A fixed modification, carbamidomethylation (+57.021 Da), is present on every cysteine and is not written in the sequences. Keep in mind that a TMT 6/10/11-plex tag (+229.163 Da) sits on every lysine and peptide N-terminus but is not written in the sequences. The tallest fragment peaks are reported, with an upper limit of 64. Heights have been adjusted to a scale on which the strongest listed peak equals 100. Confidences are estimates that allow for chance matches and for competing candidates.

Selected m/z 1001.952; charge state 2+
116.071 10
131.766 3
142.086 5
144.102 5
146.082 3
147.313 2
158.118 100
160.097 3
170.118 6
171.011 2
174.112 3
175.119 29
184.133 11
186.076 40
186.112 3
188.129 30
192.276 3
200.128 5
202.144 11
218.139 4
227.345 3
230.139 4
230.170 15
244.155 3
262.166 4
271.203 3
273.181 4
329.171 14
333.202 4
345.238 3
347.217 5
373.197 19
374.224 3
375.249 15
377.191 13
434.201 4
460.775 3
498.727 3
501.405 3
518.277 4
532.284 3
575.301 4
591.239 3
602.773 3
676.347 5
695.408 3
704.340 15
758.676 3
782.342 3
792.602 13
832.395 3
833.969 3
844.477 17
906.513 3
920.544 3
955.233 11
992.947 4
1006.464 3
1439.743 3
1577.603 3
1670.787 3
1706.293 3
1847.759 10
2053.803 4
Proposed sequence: GSSGGQ[Deamidated]AGSSGSAGQYGSDR
Match confidence: 90%
Modifications: deamidation on Q6
Formula: C75[13C]4H124N25[15N]O35
Monoisotopic mass: 2001.8827 Da
Bond coverage: 9 of 19
Protein's organism: Mus musculus
Observed mass: 2001.889 Da
Fragment matches:
116.071 10 none
131.766 3 none
142.086 5 none
144.102 5 none
146.082 3 none
147.313 2 none
158.118 100 none
160.097 3 none
170.118 6 none
171.011 2 none
174.112 3 none
175.119 29 y1+
184.133 11 none
186.076 40 none
186.112 3 none
188.129 30 none
192.276 3 none
200.128 5 none
202.144 11 none
218.139 4 none
227.345 3 none
230.139 4 none
230.170 15 intact tag
244.155 3 none
262.166 4 none
271.203 3 none
273.181 4 none
329.171 14 none
333.202 4 none
345.238 3 none
347.217 5 none
373.197 19 none
374.224 3 b2+
375.249 15 none
377.191 13 none
434.201 4 y4+
460.775 3 none
498.727 3 none
501.405 3 none
518.277 4 b4+
532.284 3 none
575.301 4 b5+
591.239 3 none
602.773 3 none
676.347 5 a6+
695.408 3 none
704.340 15 b6+
758.676 3 none
782.342 3 y7+
792.602 13 none
832.395 3 b8+
833.969 3 none
844.477 17 none
906.513 3 none
920.544 3 none
955.233 11 none
992.947 4 precursor-H2O++
1006.464 3 b10+
1439.743 3 none
1577.603 3 none
1670.787 3 none
1706.293 3 none
1847.759 10 none
2053.803 4 none

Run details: The specimen is from Mus musculus. Sample conditions: strain: C57BL/6 background; material: tibialis anterior muscle; health: mixed: healthy and Duchenne muscular dystrophy models; time: 16 weeks of age; multiplexed genotypes: wild type, mdx, mdx52 (3 mice each); fraction: IEF fraction 35. For digestion, trypsin was used. Mass spectrometer Q Exactive, fragmentation HCD.